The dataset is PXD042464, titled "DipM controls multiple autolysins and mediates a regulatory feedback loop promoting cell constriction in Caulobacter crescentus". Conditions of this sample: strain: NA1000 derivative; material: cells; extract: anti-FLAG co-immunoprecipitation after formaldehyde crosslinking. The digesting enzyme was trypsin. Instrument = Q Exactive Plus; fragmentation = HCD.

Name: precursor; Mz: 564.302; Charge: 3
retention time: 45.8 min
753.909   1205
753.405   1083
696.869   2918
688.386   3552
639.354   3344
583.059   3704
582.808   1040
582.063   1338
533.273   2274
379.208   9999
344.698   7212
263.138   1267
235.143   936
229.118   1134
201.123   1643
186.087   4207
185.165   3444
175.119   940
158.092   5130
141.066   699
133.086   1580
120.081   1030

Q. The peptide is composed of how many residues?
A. It has 14 residues.

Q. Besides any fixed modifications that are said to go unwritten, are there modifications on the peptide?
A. No, none to report.

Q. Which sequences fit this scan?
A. {"NALDIVYVDYPRPR": 0.99}

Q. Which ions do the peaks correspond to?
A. 344.698: y5^2 | 158.092: a2 | 186.087: b2 | 688.386: y5 | 639.354: y10^2 | 696.869: y11^2 | 533.273: y8^2 | 201.123: internal LD-CO | 263.138: internal VY | 753.909: y12^2 iso1 | 229.118: internal LD | 753.405: y12^2 | 582.808: y9^2 | 175.119: y1 | 235.143: internal VY-CO

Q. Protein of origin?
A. DUF3088 domain-containing protein (CCNA_00344, A0A0H3C5N4), residues 40 to 53.

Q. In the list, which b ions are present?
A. b2.

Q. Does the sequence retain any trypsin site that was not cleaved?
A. No, none.